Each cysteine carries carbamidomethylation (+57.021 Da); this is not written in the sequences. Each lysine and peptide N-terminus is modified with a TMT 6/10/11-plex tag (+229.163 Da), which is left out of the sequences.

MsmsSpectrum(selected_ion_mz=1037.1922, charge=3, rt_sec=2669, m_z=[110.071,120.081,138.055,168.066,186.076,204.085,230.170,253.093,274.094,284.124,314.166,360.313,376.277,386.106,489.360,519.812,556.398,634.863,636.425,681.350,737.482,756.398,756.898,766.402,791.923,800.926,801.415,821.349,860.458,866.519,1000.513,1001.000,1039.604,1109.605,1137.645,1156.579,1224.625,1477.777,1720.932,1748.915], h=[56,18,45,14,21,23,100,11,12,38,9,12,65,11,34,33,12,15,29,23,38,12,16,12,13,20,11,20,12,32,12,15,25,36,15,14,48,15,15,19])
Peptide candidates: unidentified

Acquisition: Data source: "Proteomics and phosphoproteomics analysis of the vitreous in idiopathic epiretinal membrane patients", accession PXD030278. Taxon: Homo sapiens. The study characterizes the vitreous proteome and phosphoproteome of patients with idiopathic epiretinal membrane, compared with patients with idiopathic macular hole as controls, to find fibrosis-related biomarkers and therapeutic targets. Samples were TMT-labelled and pooled, with parallel reaction monitoring used for verification. Proteolysis was carried out with trypsin. Spectra were recorded on Orbitrap Exploris 480 using HCD fragmentation.